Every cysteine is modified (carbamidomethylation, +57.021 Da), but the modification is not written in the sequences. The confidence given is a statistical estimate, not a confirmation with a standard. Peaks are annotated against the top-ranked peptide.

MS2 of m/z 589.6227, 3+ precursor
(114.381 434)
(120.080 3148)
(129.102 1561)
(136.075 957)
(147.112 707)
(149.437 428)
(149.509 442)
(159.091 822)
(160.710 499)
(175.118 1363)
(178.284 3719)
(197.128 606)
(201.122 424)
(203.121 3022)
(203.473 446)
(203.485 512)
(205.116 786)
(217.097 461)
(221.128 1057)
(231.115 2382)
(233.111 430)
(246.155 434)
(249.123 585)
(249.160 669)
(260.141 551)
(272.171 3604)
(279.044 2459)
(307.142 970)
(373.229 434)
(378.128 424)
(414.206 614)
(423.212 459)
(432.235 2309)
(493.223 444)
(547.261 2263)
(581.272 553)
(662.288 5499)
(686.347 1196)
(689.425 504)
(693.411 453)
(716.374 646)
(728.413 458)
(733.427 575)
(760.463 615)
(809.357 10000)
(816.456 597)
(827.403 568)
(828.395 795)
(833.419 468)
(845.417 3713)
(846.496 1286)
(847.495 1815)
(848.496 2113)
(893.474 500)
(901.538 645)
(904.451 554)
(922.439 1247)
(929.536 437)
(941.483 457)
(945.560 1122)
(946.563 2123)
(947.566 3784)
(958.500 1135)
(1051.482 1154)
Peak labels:
imm. F: 120.080
imm. W: 159.091
y1: 175.118
y2: 246.155
b2: 260.141
b3: 373.229
int FDD: 378.128
b7-H2O++: 414.206
b7++: 423.212
y3: 432.235
y4: 547.261
y9-H2O++: 581.272
y5: 662.288
b6: 716.374
y6: 809.357
b7-H2O: 827.403
b7-NH3: 828.395
b7: 845.417
y7: 922.439
b8: 958.500
y8: 1051.482
Interpretation: MKLNTQEIFDDWAR, near certain
Chemical formula: C78H119N21O24S | Precursor mass error: +0.3 ppm | Matched intensity: 45% | From protein: Cytoplasmic dynein 1 heavy chain 1 (DYNC1H1, Q14204) | Location: 691-704 | Protein's organism: Homo sapiens | Precursor neutral mass: 1765.846 Da | Order taken from the database: M1-K2, N4-Q6

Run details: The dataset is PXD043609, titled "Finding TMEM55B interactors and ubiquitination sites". Sample organism: Homo sapiens. The study asks how the lysosomal protein TMEM55B coordinates cellular responses to oxidative stress. GFP-tagged TMEM55B (wild type or the PPXY-motif mutant P66A) was immunoprecipitated from U2OS cells treated with or without sodium arsenite, and the interactors and ubiquitination sites of TMEM55B were identified by mass spectrometry. Conditions of this sample: strain: U2OS; material: cells; genotype: overexpression of TMEM55B-GFP; extract: GFP immunoprecipitation, gel bands. Digest: trypsin. Which instrument and fragmentation? Orbitrap Fusion Lumos and HCD.